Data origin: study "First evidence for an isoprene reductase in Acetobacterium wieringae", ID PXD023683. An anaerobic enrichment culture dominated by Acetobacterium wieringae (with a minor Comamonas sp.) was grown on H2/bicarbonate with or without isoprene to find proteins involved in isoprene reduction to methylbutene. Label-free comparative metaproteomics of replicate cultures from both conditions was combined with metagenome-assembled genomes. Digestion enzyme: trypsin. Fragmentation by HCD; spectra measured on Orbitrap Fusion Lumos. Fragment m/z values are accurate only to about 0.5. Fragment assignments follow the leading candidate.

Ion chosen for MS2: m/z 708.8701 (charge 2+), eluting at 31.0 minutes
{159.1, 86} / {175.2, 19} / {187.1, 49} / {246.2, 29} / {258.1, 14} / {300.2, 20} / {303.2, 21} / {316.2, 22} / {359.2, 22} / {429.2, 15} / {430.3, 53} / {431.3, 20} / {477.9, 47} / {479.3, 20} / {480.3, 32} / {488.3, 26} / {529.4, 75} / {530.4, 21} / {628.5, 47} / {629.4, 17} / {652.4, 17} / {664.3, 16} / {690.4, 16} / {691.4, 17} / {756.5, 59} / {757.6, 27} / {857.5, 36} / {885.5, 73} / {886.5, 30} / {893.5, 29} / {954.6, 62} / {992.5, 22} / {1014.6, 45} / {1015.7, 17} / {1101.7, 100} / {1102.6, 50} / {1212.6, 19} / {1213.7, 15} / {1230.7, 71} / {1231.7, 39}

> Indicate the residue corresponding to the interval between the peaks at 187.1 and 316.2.
gap=129.1; residue=glutamate (E); residue mass=129.0

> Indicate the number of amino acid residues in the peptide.
Residue count: 13.

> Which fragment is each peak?
175.2 y1 +R, 246.2 y2 +A, 359.2 y3 +I, 430.3 y4 +A, 529.4 y5 +V, 628.5 y6 +V, 756.5 y7 +Q, 885.5 y8 +E, 1014.6 y9 +E, 1101.7 y10 +S, 1230.7 y11 +E, 187.1 b2 +SV, 316.2 b3 +E, 1212.6 y11-H2O, 159.1 a2, 431.3 y4 iso1, 530.4 y5 iso1, 629.4 y6 iso1, 757.6 y7 iso1, 886.5 y8 iso1, 1015.7 y9 iso1, 1102.6 y10 iso1, 1213.7 y11-H2O iso1, 1231.7 y11 iso1

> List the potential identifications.
SVESEEQVVAIAR
Match probability: 99%

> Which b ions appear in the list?
b2 and b3.